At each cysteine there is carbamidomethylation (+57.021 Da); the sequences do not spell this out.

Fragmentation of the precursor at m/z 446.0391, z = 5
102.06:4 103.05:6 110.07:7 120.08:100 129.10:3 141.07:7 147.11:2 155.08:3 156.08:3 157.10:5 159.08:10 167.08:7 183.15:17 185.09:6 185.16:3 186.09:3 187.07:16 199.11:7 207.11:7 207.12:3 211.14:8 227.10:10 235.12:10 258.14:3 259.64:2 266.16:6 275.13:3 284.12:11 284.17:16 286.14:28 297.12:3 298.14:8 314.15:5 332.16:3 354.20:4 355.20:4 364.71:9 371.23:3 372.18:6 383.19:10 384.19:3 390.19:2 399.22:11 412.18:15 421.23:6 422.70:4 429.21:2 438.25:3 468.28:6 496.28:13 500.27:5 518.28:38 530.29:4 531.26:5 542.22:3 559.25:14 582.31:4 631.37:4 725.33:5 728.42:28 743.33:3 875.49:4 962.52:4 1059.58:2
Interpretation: GEVLPLPEANFPSFPLPHHK
Estimated confidence: 99%
Mods: none
Calculated mass: 2225.1633 Da
Mass error: -1.9 ppm
Cleavages seen: 13 of 19
Species: Homo sapiens
Residues whose order the peaks leave open: G1-E2, L6-F11
Fragment annotation: imm. F 120.08, y4 518.28, b3 286.14, y6 728.42, int. LP-CO 183.15, b2 187.07, y2 284.17, int. PEAN 412.18, int. PEANF 559.25, b5 496.28, b4 399.22, a2 159.08, int. PH 235.12, int. PE 227.10, y6++ 364.71, int. PEA 298.14, int. LP 211.14, imm. H 110.07, int. PS-H2O 167.08, int. PE-CO 199.11, int. PHH 372.18, int. PS 185.09, a5 468.28, y2-H2O 266.16, y3 421.23, int. FPS-H2O 314.15, y4-H2O 500.27, int. PS-CO 157.10, y5 631.37, y9++ 530.29, int. PLPHH 582.31, imm. E 102.06, y8 962.52, y7 875.49, int. HH 275.13, a4 371.23, y7++ 438.25, int. AN 186.09, int. FPS 332.16, y1-H2O 129.10, int. PH-CO 207.12, a3 258.14, y9 1059.58, int. PSFP 429.21, y4++ 259.64, y1 147.11

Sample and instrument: The sample was sourced from Homo sapiens. Sample conditions: extract: depleted plasma, basic reversed-phase peptide fraction; fraction: 5. Digestion protease: trypsin. Ions fragmented via HCD.